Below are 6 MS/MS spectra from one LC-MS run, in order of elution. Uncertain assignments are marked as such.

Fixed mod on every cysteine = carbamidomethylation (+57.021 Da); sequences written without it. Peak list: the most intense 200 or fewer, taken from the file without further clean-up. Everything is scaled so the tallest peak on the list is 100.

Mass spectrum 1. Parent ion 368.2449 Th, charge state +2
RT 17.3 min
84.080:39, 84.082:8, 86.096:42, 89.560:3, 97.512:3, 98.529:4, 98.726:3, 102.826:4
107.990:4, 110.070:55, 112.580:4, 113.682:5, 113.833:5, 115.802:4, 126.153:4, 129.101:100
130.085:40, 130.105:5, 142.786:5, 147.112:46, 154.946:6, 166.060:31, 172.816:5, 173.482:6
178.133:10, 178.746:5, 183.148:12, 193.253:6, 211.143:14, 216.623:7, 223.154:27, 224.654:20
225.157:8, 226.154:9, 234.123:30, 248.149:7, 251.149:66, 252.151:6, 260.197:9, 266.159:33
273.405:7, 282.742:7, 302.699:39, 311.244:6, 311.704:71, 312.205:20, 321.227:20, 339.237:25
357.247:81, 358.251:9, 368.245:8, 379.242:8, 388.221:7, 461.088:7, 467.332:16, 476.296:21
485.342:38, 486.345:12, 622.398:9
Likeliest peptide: none found

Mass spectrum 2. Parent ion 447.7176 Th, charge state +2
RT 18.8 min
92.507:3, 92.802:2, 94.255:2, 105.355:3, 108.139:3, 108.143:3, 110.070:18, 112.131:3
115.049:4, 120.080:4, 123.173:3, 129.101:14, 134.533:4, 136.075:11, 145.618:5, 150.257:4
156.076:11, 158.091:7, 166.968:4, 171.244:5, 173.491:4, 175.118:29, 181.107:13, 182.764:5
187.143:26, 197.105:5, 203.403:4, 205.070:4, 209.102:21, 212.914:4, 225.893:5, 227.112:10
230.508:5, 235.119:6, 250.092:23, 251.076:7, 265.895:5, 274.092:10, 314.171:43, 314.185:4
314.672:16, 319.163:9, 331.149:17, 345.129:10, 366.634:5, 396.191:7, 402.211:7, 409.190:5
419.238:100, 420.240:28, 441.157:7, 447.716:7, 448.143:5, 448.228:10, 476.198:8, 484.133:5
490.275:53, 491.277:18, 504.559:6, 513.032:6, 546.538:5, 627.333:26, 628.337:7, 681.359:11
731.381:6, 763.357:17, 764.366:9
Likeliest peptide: unknown

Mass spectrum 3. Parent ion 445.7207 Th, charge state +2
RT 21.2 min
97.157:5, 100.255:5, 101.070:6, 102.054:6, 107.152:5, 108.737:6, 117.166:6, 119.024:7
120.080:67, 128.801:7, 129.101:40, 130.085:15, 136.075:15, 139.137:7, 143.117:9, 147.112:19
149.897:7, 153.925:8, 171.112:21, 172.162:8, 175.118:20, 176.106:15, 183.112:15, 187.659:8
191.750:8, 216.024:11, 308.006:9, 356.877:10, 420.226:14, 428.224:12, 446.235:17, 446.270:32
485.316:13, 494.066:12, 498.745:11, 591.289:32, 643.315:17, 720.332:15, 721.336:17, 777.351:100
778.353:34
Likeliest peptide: IGEGNCLK
Estimated probability: 0.90
Matched intensity: 44%
Order taken from the database: G4-N5, C6-L7
Fragment assignments: 147.112 y1 +K, 420.226 y3 +CL, 591.289 y5 +GN, 720.332 y6 +E, 777.351 y7 +G, 171.112 b2 +IG, 129.101 y1-H2O, 130.085 y1-NH3, 143.117 a2, 102.054 Imm-E, 778.353 y7 isotope

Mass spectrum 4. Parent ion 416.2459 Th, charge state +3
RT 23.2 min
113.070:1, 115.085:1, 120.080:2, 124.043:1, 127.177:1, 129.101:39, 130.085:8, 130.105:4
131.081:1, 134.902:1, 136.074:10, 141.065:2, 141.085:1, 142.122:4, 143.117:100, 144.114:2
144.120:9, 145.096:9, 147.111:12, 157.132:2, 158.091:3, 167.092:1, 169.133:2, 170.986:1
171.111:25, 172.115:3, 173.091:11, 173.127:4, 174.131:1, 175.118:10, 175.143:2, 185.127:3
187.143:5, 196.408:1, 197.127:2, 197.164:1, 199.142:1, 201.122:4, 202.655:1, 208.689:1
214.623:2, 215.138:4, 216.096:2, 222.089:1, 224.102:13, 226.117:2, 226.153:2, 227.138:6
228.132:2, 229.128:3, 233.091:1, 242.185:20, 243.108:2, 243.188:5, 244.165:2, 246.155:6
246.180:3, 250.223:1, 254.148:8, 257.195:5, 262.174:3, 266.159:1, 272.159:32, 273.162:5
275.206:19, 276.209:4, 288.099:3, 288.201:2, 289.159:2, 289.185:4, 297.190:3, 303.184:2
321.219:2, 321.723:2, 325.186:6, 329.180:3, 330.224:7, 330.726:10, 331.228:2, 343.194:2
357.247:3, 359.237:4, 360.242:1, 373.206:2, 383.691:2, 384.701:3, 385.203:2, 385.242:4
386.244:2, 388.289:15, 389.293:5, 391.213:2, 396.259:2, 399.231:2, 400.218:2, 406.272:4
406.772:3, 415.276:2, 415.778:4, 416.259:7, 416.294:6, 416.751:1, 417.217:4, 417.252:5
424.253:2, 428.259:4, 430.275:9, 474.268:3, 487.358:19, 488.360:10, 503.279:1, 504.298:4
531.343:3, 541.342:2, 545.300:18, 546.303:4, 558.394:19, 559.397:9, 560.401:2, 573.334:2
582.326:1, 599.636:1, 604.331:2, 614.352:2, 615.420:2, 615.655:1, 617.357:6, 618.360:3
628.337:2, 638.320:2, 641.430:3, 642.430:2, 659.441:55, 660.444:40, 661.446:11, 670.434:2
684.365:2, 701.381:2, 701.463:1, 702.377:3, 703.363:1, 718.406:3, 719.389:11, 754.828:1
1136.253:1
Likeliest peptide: unidentified

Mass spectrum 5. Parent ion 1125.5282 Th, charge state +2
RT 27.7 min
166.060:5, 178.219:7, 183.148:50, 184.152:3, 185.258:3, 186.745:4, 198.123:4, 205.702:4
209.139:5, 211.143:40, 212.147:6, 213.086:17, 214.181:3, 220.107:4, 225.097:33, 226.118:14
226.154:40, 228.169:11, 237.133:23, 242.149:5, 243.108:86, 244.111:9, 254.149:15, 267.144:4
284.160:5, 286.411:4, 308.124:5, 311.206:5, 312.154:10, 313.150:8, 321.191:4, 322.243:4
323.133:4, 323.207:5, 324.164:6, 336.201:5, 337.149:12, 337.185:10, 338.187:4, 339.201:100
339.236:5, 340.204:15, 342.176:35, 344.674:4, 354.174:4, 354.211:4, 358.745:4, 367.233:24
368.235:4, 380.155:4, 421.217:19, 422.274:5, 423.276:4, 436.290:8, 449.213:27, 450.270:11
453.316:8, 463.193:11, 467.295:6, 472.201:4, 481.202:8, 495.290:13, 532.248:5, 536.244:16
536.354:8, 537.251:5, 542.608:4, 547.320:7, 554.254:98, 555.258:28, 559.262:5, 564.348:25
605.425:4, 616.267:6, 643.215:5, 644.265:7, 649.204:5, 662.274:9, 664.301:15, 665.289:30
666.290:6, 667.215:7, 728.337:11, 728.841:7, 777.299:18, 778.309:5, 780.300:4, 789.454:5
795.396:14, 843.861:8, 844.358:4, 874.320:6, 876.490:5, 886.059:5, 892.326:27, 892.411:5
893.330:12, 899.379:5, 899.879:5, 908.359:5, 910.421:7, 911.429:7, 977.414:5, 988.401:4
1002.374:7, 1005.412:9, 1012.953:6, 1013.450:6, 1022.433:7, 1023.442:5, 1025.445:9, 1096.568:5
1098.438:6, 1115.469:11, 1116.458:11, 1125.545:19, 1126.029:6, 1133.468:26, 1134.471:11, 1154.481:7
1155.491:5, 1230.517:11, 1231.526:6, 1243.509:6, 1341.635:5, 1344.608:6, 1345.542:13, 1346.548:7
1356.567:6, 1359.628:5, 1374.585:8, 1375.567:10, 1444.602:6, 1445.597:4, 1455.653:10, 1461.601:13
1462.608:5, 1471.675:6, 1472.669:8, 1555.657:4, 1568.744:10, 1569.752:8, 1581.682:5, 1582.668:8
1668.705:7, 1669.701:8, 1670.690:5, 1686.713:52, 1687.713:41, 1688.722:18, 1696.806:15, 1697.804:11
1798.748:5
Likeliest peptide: unassigned

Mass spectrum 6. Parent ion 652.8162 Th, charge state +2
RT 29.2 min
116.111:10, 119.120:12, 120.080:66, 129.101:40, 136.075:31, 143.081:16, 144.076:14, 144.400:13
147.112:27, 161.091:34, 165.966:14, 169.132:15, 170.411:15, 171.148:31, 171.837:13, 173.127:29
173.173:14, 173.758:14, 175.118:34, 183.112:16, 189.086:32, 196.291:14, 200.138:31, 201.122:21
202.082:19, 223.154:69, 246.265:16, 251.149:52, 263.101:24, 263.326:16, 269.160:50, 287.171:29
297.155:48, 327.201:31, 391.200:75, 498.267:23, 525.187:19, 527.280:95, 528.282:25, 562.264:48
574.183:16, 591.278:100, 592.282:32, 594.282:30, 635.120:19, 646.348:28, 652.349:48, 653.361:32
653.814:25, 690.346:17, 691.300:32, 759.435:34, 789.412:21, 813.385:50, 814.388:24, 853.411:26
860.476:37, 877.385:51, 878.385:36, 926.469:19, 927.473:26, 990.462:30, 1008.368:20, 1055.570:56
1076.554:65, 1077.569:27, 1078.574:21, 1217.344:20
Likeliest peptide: GGSIIWEGNPM[Oxidation]K
Estimated probability: 0.95
Matched intensity: 26%
Order taken from the database: G1-S3, G8-N9, P10-M11
Fragment assignments: 147.112 y1 +K, 391.200 y3 +PM[Oxidation], 562.264 y5 +GN, 691.300 y6 +E, 877.385 y7 +W, 990.462 y8 +I, 202.082 b3 +GGS, 129.101 y1-H2O, 327.201 y3-CH4SO, 498.267 y5-CH4SO, 813.385 y7-CH4SO, 926.469 y8-CH4SO, 297.155 b4-H2O, 814.388 y7-CH4SO isotope, 878.385 y7 isotope

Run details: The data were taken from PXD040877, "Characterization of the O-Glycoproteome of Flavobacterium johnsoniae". The biological material was derived from Flavobacterium johnsoniae UW101. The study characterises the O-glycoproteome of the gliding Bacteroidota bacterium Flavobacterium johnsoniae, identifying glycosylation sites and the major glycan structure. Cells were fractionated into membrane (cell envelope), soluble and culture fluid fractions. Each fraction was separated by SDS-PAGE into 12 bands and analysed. Recorded for this sample: strain: UW101; material: soluble fraction; extract: SDS-PAGE gel bands, trypsin digest. Protease used: trypsin. Mass spectrometer used: Orbitrap Fusion Lumos.